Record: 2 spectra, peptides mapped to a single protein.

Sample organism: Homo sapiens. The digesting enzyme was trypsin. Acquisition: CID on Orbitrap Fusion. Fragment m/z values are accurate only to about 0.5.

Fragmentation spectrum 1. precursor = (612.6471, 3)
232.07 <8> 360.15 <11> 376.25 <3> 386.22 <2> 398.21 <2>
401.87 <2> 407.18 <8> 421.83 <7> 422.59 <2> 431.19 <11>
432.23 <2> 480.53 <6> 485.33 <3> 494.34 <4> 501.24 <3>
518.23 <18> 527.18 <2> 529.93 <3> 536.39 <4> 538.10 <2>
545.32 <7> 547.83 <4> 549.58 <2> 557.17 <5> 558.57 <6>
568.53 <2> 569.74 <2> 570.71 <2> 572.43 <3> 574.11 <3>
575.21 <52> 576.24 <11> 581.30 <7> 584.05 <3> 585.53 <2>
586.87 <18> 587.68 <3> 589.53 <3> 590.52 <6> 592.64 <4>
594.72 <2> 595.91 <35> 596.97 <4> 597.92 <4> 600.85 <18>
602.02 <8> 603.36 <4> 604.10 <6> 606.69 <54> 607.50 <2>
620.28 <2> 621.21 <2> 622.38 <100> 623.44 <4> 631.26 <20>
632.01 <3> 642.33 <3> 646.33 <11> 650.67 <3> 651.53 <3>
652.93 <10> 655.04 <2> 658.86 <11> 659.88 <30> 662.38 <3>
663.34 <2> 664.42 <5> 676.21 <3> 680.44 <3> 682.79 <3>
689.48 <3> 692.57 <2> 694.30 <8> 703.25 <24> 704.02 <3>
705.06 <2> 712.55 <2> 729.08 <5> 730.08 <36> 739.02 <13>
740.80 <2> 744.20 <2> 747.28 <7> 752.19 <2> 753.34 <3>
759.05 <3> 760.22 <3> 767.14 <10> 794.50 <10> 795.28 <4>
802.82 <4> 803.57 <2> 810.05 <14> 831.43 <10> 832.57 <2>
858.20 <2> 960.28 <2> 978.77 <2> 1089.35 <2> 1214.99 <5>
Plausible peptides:
* [+229.1629]-SLAASTAEETAGSAQGR - high
Annotation: y2 +GR (232.07); y3 +Q (360.15); y4 +A (431.19); y5 +S (518.23); y6 +G (575.21); y7 +A (646.33); y8 +T (747.28); b4 (572.43); b7 +STA (831.43); b9(2+) +EE (545.32); b10(2+) +T (595.91); b11(2+) +A (631.26); b12(2+) +G (659.88); b13(2+) +S (703.25); b14(2+) +A (739.02); b15(2+) +Q (802.82); b10-H2O(2+) (586.87); b11-H2O(2+) (622.38); b14-H2O(2+) (730.08); parent-H2O(3+) (606.69); y4 M+1 (432.23); y6 M+1 (576.24); b7 M+1 (832.57)

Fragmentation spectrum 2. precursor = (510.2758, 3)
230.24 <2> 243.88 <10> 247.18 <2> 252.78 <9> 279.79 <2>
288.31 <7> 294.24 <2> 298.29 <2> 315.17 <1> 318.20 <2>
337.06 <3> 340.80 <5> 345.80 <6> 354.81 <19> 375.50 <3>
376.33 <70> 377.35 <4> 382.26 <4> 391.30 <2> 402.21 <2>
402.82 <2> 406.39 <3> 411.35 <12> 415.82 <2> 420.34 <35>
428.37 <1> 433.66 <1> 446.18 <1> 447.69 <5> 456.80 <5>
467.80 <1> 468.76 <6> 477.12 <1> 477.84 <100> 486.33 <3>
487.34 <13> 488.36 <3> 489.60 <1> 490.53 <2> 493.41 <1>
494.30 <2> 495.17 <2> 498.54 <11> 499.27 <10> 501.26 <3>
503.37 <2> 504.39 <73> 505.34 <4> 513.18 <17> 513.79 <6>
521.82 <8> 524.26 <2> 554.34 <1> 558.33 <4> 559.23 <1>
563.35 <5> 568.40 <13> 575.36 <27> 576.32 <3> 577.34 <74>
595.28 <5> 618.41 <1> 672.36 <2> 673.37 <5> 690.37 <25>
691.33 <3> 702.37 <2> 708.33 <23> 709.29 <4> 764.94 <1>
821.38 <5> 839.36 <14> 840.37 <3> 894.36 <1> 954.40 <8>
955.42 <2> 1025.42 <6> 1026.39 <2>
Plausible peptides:
* HRTEALMDAQK[+229.1629] - high
Annotation: y1 +K[+229.1629] (376.33); y2(2+) +Q (252.78); y3 +A (575.36); y3(2+) (288.31); y4 +D (690.37); b2 +HR (294.24); b5 +TEA (595.28); b5(2+) (298.29); b6 +L (708.33); b6(2+) (354.81); b7 +M (839.36); b7(2+) (420.34); b8 +D (954.40); b8(2+) (477.84); b9 +A (1025.42); b9(2+) (513.18); b10(2+) +Q (577.34); y2-H2O (486.33); y2-NH3 (487.34); y3-NH3 (558.33); y4-NH3 (673.37); y5(2+) or b7-H2O(2+) (411.35); y1 M+1 (377.35); y2-NH3 M+1 (488.36); y3-NH3 M+1 (559.23); y3 M+1 (576.32); b6 M+1 (709.29); b7 M+1 (840.37); b8 M+1 (955.42); b9 M+1 (1026.39)

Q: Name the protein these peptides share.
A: Laminin subunit beta-2 (LAMB2, P55268).